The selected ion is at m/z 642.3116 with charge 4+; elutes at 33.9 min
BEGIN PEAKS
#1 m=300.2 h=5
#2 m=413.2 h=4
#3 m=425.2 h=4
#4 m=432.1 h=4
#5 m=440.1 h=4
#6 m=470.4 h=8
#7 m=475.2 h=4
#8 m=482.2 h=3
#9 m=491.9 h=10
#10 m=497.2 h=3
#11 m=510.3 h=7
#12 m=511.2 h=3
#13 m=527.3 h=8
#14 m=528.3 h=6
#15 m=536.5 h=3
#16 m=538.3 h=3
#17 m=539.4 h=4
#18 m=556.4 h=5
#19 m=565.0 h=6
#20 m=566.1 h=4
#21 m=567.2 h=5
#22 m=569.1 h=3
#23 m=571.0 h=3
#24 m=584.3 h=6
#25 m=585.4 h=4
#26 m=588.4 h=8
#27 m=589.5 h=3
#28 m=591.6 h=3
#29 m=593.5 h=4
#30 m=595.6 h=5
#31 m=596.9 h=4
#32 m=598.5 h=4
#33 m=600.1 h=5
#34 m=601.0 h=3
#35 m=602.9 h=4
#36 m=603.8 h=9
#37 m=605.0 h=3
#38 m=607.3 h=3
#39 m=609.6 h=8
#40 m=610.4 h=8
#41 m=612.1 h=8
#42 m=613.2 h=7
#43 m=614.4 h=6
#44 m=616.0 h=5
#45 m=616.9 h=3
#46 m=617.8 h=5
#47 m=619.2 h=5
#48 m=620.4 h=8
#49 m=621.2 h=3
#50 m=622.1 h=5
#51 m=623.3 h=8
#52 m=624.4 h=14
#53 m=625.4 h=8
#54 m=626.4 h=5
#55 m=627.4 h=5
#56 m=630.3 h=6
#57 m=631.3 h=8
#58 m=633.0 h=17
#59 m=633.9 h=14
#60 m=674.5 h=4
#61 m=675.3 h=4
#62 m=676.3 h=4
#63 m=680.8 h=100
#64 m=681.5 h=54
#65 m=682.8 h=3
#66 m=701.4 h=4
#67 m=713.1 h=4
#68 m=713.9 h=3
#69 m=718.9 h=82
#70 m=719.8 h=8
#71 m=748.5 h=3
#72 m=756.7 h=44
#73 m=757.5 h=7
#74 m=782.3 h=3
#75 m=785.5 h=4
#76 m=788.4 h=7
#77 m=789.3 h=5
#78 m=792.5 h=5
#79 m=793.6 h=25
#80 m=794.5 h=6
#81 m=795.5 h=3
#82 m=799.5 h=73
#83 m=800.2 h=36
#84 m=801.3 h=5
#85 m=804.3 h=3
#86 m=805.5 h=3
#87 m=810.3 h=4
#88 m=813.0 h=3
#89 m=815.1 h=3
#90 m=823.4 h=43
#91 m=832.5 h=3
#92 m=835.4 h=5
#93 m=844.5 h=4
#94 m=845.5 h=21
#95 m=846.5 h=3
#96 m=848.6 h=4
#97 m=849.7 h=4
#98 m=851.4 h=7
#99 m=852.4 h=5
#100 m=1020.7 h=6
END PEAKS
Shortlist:
1. VAELNPDENC(cam)IRTDSGKEISYR [99%]
PTMs: carbamidomethylation on C10 | Formula: C106H172N32O40S | Explained intensity: 41% | Source protein: Sulfide:quinone oxidoreductase, mitochondrial (Sqor, Q9R112) | Location: 118-139 | Measured neutral mass: 2565.217 Da
Marked peaks: [(680.8, "y17+++"), (718.9, "y18+++"), (799.5, "y20+++"), (756.7, "y19+++ or b13++"), (823.4, "y21+++"), (624.4, "b6"), (491.9, "b9++"), (527.3, "b5"), (300.2, "b3"), (413.2, "b4"), (425.2, "y3"), (538.3, "y4")]

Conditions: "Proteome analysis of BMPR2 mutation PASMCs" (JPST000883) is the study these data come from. The biological material was derived from Mus musculus. Experimental condition: material: pulmonary artery smooth muscle cells; genotype: BMPR2 mutant, PERK conditional knockout; treatment: hypoxia. Protease: trypsin. These spectra were measured on Orbitrap Fusion ETD. Fragment tolerance: 0.5 m/z.